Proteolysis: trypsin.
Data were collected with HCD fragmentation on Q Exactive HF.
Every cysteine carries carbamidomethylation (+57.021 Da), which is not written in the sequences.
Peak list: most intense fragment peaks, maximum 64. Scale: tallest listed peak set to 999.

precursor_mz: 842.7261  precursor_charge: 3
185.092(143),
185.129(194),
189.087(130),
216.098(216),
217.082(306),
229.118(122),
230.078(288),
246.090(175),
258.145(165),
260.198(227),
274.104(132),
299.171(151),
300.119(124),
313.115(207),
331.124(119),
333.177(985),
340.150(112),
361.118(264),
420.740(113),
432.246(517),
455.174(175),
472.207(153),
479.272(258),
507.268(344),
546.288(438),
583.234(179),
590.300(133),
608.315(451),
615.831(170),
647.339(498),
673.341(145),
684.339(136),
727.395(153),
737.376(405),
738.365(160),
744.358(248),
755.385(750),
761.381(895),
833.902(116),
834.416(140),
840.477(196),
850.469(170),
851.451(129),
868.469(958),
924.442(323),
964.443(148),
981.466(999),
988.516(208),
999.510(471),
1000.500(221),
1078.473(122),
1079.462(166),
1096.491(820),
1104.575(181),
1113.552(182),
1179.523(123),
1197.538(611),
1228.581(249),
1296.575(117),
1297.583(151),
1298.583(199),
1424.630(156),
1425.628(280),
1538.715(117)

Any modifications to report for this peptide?
None.

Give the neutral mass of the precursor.
Subtract 1.00728 from the m/z and multiply the result by 3: 2525.156 Da.

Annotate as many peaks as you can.
333.177: y3
432.246: y4
546.288: y5
647.339: y6
761.381: y7
924.442: y8
981.466: y9
1096.491: y10
1197.538: y11
1298.583: y12
185.129: b2
299.171: b3
507.268: b5
608.315: b6
755.385: b7
868.469: b8
999.510: b9
1113.552: b10
1228.581: b11
258.145: y2-H2O
744.358: y7-NH3
964.443: y9-NH3
1078.473: y10-H2O
1079.462: y10-NH3
1179.523: y11-H2O
590.300: b6-H2O
737.376: b7-H2O
479.272: a5
840.477: a8
189.087: int. DT-CO
216.098: int. NT
217.082: int. DT
230.078: int. ND
246.090: int. MN
274.104: int. TDG
313.115: int. NDT-H2O
331.124: int. NDT
361.118: int. MND

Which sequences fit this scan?
LANAHTFIMNDTTDGYNTNVGEK
Chance of being right: 0.99

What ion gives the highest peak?
The signal at m/z 981.466 is annotated y9: the last 9 residues (GYNTNVGEK), charge 1+.

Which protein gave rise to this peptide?
ABC-type antigen peptide transporter (haf-9, O44897, Caenorhabditis elegans), residues 636 to 658.

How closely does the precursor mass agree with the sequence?
Error +2.8 ppm vs. calculated m/z 842.7237.

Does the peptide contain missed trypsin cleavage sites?
No.